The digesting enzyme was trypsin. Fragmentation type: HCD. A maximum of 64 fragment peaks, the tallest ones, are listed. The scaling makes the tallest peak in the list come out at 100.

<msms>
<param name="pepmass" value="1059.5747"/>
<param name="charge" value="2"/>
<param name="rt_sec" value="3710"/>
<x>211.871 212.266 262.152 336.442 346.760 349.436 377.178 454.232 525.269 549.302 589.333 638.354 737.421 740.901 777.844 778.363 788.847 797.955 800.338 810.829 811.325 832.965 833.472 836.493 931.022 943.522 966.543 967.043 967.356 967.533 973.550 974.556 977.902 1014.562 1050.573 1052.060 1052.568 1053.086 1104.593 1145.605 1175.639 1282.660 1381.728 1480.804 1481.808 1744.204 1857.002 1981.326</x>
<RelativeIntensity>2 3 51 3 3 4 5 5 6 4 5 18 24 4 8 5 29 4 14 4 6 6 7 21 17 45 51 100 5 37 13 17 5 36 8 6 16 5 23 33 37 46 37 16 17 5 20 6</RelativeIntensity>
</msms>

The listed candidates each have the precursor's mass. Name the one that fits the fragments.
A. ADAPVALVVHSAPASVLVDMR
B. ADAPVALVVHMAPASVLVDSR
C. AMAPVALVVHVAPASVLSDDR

B; ADAPVALVVHMAPASVLVDSR.

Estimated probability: 99%
Annotated peaks: 262.152 is y2 | 377.178 is y3 | 454.232 is b5 | 525.269 is b6 | 589.333 is y5 | 638.354 is b7 | 737.421 is b8 | 740.901 is y14^2 | 832.965 is y16^2 | 833.472 is y16^2 13C | 836.493 is b9 | 931.022 is y18^2 | 943.522 is y9 | 966.543 is y19^2 | 967.043 is y19^2 13C | 973.550 is b10 | 1014.562 is y10 | 1050.573 is precursor-H2O^2 | 1104.593 is b11 | 1145.605 is y11 | 1175.639 is b12 | 1282.660 is y12 | 1381.728 is y13 | 1480.804 is y14 | 1481.808 is y14 13C | 1857.002 is b19